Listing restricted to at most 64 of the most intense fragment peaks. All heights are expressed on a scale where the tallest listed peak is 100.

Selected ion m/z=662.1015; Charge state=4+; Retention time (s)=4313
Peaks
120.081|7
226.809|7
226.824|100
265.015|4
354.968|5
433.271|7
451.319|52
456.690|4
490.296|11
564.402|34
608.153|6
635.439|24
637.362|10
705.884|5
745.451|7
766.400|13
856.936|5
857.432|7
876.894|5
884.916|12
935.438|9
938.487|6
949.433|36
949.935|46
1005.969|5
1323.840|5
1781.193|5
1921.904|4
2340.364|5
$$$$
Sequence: (+304.21)-QGFENSGDLRDMNELALK(+304.21) - 99%
PTMs: a TMTpro tag on the N-terminus and a TMTpro tag on K18
Chemical formula: C101[13C]14H187N27[15N]4O37S
Mass error: -0.3 ppm
Backbone bonds with an ion: 9 of 17
Protein: RNA methyltransferase, TrmH family, group (Bd2995, Q6MIZ9)
Organism: Bdellovibrio bacteriovorus
Peak identities: 120.08 -> imm F, 433.27 -> b1+, 451.32 -> y1+, 490.30 -> b2+, 564.40 -> y2+, 635.44 -> y3+, 637.36 -> b3+, 766.40 -> b4+, 884.92 -> b13++, 949.43 -> b14++, 949.94 -> b14++ 13C, 1005.97 -> b15++

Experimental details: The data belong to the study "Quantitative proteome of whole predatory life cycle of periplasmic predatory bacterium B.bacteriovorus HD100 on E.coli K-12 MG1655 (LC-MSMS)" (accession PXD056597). The sample is from Bdellovibrio bacteriovorus HD100. Digestion was done with trypsin. Acquisition was done on Orbitrap Fusion Lumos.